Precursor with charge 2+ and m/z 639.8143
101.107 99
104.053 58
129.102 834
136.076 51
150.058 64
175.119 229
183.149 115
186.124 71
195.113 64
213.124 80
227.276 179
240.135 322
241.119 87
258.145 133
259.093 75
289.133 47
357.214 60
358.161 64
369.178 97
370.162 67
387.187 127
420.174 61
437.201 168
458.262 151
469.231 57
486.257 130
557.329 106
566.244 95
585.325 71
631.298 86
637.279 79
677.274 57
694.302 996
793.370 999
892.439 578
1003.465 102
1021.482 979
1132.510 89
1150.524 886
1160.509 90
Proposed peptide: KEEVVGAEMMR [99%]
PTMs: none
Molecular formula: C52H91N15O18S2
Calculated monoisotopic mass: 1277.6108 Da
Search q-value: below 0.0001
Measured neutral mass: 1277.614 Da
Labelled peaks: [(175.119, "y1"), (437.201, "y3"), (566.244, "y4"), (637.279, "y5"), (694.302, "y6"), (793.370, "y7"), (892.439, "y8"), (1021.482, "y9"), (1150.524, "y10"), (258.145, "b2"), (387.187, "b3"), (486.257, "b4"), (585.325, "b5"), (289.133, "y2-NH3"), (420.174, "y3-NH3"), (677.274, "y6-NH3"), (1003.465, "y9-H2O"), (1132.510, "y10-H2O"), (240.135, "b2-H2O"), (241.119, "b2-NH3"), (369.178, "b3-H2O"), (370.162, "b3-NH3"), (469.231, "b4-NH3"), (101.107, "a1"), (458.262, "a4"), (557.329, "a5"), (631.298, "precursor-NH3^2+"), (259.093, "internal EE"), (358.161, "internal EEV"), (104.053, "immonium M")]

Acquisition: The protease here was trypsin. Dissociation method: HCD.